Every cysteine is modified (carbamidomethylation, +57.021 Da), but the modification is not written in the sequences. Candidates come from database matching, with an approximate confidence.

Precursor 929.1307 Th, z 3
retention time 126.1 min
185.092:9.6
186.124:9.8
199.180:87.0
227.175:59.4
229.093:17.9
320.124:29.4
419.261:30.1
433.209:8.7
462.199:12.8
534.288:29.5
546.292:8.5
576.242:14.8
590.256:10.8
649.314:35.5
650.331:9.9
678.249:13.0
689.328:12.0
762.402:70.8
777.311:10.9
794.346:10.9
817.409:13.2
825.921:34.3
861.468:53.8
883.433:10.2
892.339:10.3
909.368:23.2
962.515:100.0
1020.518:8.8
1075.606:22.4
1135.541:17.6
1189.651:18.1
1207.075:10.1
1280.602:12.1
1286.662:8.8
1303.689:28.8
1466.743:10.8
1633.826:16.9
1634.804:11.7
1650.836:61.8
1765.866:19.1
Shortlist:
  ILFGDFNNVDPSYNNLTVLDDSGKK (confidence 99%)
Mods: none; Elemental formula: C124H189N31O42; Share of listed intensity explained: 86%; Bond coverage: 14 of 24; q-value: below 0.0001; Protein match: Prepilin-type N-terminal cleavage/methylation domain-containing protein (Bd2210, Q6ML13); Species: Bdellovibrio bacteriovorus; Residues whose order the peaks leave open: F3-D5, F6-V9, P11-S12, S22-K25
Fragment matches: 185.09: int PS, 186.12: int GK, 199.18: a2, 227.18: b2, 229.09: int NN, 320.12: int FGD, 419.26: y4, 433.21: int LFGD, 462.20: int PSYN, 534.29: y5, 546.29: b5, 576.24: int PSYNN, 649.31: y6, 689.33: int PSYNNL, 762.40: y7, 817.41: y15-NH3²⁺, 825.92: y15²⁺, 861.47: y8, 883.43: y16²⁺, 962.52: y9, 1020.52: b9, 1075.61: y10, 1135.54: b10, 1189.65: y11, 1286.66: y12-NH3, 1303.69: y12, 1466.74: y13, 1650.84: y15, 1765.87: y16

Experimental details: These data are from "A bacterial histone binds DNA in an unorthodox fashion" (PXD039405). Recorded for this sample: organism: Bdellovibrio bacteriovorus; material: cells; extract: whole cell extract; method: Q Exactive, HCD, 120 min gradient. The peptides come from proteins digested with trypsin. Acquired with HCD fragmentation.